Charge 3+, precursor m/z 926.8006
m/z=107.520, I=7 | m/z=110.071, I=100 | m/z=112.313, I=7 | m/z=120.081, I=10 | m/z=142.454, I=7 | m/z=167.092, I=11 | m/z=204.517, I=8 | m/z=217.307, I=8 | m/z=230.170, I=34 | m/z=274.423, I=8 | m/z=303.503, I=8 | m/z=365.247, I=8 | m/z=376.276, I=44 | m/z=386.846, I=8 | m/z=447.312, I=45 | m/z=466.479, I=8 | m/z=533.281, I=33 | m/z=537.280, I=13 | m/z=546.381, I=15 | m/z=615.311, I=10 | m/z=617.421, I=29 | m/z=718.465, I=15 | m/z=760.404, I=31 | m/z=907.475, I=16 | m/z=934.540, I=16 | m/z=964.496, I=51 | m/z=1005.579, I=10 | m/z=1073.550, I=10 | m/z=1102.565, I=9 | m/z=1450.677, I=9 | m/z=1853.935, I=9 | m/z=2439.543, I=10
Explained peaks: 110.071 is imm. H, 964.496 is b7, 447.312 is y2, 376.276 is y1, 230.170 is cleaved tag, 533.281 is b3, 760.404 is b5, 617.421 is y4, 934.540 is y7, 907.475 is b6, 546.381 is y3, 718.465 is y5, 1005.579 is y8, 615.311 is b10(2+), 120.081 is imm. F, 1853.935 is y17-H2O
Top hit: [TMT6plex]-SSEVQFGHAGAC[Carbamidomethyl]ANQASETAVAK[TMT6plex] (99%)
Elemental formula: C111[13C]8H190N32[15N]2O40S
Monoisotopic mass: 2777.3808 Da
Bonds covered: 12 of 22
From protein: ATP-citrate synthase (ACLY, P53396)
Protein's organism: Homo sapiens
Neutral mass: 2777.380 Da
Termini: one end was not made by the enzyme
Order not fixed by the main ion series: S1-E3, V4-Q5, H8-G10, A11-Q15, S17-E18

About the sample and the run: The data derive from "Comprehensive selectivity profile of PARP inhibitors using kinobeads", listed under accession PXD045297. Sample species: Homo sapiens. Kinobeads competition pull-down with PARP inhibitors (olaparib, talazoparib, niraparib) in a lysate mix of human cell lines and placenta, in a 9-point dose-response with TMT quantification. The aim is to find kinase off-targets of each inhibitor. The sample: material: lysate mix of HEK293, K-562, HepG2 cells and placenta; method: kinobeads pull-down, TMT labelled. Proteolysis: trypsin.